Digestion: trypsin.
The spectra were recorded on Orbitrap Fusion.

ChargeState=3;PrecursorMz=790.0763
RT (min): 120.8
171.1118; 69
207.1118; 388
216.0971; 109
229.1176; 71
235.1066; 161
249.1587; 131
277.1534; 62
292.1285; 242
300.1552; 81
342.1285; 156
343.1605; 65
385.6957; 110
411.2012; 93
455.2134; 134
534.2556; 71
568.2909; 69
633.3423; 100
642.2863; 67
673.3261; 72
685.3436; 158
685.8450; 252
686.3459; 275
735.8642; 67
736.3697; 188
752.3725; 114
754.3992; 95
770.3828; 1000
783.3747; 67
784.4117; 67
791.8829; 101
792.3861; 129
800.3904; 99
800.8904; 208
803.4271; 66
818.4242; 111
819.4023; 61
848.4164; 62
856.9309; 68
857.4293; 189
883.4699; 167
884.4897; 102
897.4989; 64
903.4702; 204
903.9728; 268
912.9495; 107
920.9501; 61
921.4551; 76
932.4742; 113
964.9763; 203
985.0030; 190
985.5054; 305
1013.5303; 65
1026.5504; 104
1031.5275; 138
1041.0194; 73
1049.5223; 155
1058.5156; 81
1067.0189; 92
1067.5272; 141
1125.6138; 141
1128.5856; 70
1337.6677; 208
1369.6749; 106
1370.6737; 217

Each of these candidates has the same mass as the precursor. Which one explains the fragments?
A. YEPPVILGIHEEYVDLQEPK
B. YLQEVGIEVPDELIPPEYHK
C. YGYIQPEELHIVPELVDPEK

Selected: B, YLQEVGIEVPDELIPPEYHK. The number of matched b and y ions is 0 for A, 12 for B and 1 for C.

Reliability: 0.99
Fragment annotation:
  249.1587 a2
  277.1534 b2
  300.1552 int(GIE)
  342.1285 int(PDE)
  385.6957 y6++
  455.2134 int(PDEL)
  534.2556 b4
  673.3261 y5
  752.3725 y6-H2O
  770.3828 y6
  784.4117 parent-NH3+++
  803.4271 b7
  883.4699 y7
  932.4742 b8
  1013.5303 b9-H2O
  1031.5275 b9
  1125.6138 y9
  1128.5856 b10
  1337.6677 y11